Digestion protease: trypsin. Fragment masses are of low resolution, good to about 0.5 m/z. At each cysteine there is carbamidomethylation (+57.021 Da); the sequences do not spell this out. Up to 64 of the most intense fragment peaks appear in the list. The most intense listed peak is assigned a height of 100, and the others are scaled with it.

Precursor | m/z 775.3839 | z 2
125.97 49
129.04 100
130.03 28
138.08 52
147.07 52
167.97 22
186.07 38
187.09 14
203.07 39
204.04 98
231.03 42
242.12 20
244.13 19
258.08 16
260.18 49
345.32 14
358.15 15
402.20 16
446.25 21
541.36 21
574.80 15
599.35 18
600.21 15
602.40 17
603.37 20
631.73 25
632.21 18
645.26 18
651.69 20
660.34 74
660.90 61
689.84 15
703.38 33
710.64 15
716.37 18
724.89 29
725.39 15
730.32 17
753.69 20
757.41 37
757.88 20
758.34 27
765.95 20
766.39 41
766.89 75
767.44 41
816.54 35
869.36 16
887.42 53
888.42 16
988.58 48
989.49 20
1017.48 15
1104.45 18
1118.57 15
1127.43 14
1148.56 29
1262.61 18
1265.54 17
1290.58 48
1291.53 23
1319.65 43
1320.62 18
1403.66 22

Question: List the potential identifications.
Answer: TEGNCTALTRGELK (confidence 99%)

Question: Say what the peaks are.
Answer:
mz,ion
129.04,y(1)-18
147.07,y(1)
203.07,a(2)
231.03,b(2)
242.12,y(2)-18
260.18,y(2)
402.20,b(4)
446.25,y(4)
574.80,y(10)^2
602.40,y(5)
631.73,y(11)^2
645.26,b(6)-18
660.34,y(12)^2
703.38,y(6)
724.89,y(13)^2
766.39,parent-18^2
816.54,y(7)
887.42,y(8)
888.42,y(8) 13C
988.58,y(9)
989.49,y(9) 13C
1104.45,b(10)
1148.56,y(10)
1262.61,y(11)
1290.58,b(12)
1291.53,b(12) 13C
1319.65,y(12)
1320.62,y(12) 13C
1403.66,b(13)

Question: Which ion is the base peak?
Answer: m/z 129.04 is labelled y(1)-18, which refers to the last residue (K), charge 1+ after loss of water.

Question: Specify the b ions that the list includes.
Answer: b2, b4, b10, b12 and b13.

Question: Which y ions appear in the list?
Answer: y1, y2, y4, y5, y6, y7, y8, y9, y10, y11, y12 and y13.

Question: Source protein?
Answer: Cornulin (CRNN, Q9UBG3), residues 21 to 34.